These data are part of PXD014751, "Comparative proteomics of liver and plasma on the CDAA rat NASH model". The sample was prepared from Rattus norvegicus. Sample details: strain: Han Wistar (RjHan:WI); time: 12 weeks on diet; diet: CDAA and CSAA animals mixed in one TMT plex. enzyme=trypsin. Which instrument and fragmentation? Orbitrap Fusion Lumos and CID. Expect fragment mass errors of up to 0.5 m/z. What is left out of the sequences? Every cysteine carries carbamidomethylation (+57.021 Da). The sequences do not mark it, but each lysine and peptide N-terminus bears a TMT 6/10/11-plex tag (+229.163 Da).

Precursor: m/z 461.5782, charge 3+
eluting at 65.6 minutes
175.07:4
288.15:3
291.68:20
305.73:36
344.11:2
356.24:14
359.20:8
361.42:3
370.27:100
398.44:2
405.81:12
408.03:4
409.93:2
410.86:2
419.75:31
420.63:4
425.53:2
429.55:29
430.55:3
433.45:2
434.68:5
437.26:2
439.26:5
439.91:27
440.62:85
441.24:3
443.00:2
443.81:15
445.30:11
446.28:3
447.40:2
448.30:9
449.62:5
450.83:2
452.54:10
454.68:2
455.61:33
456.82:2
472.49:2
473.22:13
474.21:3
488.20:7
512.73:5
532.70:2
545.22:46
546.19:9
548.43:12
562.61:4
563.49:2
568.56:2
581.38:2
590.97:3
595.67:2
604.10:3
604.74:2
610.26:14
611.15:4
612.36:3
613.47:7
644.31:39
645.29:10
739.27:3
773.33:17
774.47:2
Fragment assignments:
175.07 y1
288.15 y2
359.20 y3
488.20 y4
545.22 y5
644.31 y6
773.33 y7
344.11 b1
473.22 b2
610.26 b3
305.73 b3^2
739.27 b4
370.27 b4^2
419.75 b5^2
448.30 b6^2
512.73 b7^2
548.43 b8^2
445.30 a2
474.21 b2 iso1
546.19 y5 iso1
611.15 b3 iso1
645.29 y6 iso1
774.47 y7 iso1
Proposed sequence: NEHEVGEAIR
Chance of being right: 99%
Molecular formula: C55[13C]4H96N17[15N]O20
Theoretical neutral mass: 1381.7153 Da
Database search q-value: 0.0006
Taxon: Rattus norvegicus
Residues whose order the peaks leave open: none